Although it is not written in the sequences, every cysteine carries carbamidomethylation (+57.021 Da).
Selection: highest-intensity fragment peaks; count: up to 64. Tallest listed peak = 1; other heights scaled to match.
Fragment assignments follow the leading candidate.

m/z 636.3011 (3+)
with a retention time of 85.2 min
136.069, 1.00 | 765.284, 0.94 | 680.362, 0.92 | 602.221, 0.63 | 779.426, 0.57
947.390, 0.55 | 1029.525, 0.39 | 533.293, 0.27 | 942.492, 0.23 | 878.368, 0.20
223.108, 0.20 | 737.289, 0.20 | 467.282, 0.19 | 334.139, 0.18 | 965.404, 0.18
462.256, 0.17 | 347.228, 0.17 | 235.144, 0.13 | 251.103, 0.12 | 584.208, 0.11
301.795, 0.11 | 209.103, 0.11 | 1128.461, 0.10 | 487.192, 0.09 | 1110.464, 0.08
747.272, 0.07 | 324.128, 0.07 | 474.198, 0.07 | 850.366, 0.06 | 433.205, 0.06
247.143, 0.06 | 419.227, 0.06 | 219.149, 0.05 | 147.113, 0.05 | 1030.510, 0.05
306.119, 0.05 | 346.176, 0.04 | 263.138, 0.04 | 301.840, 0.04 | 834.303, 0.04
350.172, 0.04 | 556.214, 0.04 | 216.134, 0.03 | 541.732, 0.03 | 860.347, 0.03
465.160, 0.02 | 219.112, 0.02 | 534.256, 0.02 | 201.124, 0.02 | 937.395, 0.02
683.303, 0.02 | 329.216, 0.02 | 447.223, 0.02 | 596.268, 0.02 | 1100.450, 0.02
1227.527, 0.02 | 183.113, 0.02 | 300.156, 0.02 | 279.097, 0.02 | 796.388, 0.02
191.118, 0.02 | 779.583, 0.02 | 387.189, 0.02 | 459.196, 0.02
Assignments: 147.11 (y1) | 347.23 (y3) | 462.26 (y4) | 533.29 (y5) | 680.36 (y6) | 779.43 (y7) | 942.49 (y8) | 1029.53 (y9) | 209.10 (b2) | 324.13 (b3) | 487.19 (b4) | 602.22 (b5) | 765.28 (b6) | 878.37 (b7) | 965.40 (b8) | 1128.46 (b9) | 1227.53 (b10) | 216.13 (y2-H2O) | 329.22 (y3-H2O) | 306.12 (b3-H2O) | 584.21 (b5-H2O) | 747.27 (b6-H2O) | 947.39 (b8-H2O) | 474.20 (b8-H2O 2+) | 459.20 (a4) | 737.29 (a6) | 183.11 (internal-LS-H2O) | 191.12 (internal-FA-CO) | 201.12 (internal-LS) | 219.11 (internal-FA) | 219.15 (internal-VF-CO) | 223.11 (internal-SY-CO) | 235.14 (internal-YV-CO) | 247.14 (internal-VF) | 251.10 (internal-SY) | 263.14 (internal-YV) | 279.10 (internal-DY) | 300.16 (internal-ADL) | 334.14 (internal-FAD) | 350.17 (internal-SYV) | 387.19 (internal-ADLS) | 433.21 (internal-VFAD) | 447.22 (internal-FADL) | 465.16 (internal-ADYD)
Top hit: HADYDYLSYVFADLSK
Estimated confidence: 99%
Molecular formula: C89H123N19O28 | Theoretical neutral mass: 1905.8785 Da | Precursor error: +1.6 ppm | Cleavages seen: 13 of 15 | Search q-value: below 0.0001 | Protein: Protein HGH1 homolog (SMACR_00897, A0A8S8ZRK9) | Order not shown by the fragments: H1-A2, L14-S15

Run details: Organism of origin: Sordaria macrospora. Conditions of this sample: strain: R19027 (wild type); genotype: wild type; genome: PRJNA391581; material: mycelium; time: 7 days; medium: BMM liquid medium; method: trypsin digestion, pH 8. The proteins were cleaved with trypsin.